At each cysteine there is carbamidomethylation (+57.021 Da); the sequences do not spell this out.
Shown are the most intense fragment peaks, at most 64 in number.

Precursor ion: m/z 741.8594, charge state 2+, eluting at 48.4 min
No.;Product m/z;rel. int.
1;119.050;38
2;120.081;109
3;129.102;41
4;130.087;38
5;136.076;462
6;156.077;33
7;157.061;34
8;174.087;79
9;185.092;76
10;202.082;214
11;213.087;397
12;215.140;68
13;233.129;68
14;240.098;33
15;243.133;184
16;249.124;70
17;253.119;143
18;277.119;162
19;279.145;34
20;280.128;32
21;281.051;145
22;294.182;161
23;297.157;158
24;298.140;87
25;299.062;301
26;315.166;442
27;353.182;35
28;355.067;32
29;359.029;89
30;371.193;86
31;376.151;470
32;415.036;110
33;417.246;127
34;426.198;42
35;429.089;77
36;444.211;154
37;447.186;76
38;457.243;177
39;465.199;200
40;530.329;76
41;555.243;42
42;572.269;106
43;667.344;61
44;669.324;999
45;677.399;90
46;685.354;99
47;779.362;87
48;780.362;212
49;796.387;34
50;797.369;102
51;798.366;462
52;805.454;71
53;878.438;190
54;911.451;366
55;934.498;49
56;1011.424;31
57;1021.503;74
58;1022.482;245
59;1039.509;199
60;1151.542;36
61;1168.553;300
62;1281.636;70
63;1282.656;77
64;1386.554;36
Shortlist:
* NSLEQLEPDYFK | 0.99
Theoretical neutral mass: 1481.7038 Da
Explained intensity: 73%
Bond coverage: 9 of 11
Ion assignments:
mz,ion
120.081,immonium F
129.102,y1-H2O
130.087,y1-NH3
136.076,immonium Y
174.087,a2
185.092,PD-CO internal
202.082,b2
213.087,PD internal
215.140,LE-CO internal
243.133,LE internal
294.182,y2
297.157,b3-H2O
298.140,b3-NH3
315.166,b3
353.182,LEQ-H2O internal
371.193,LEQ internal
376.151,PDY internal
426.198,b4-H2O
444.211,b4
457.243,y3
555.243,b5-NH3
572.269,b5
667.344,b6-H2O
669.324,y5
685.354,b6
780.362,y6-H2O
796.387,b7-H2O
797.369,b7-NH3
798.366,y6
911.451,b8
1021.503,y8-H2O
1022.482,y8-NH3
1039.509,y8
1168.553,y9
1281.636,y10

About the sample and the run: This one is from Homo sapiens. Spectra were acquired by HCD fragmentation.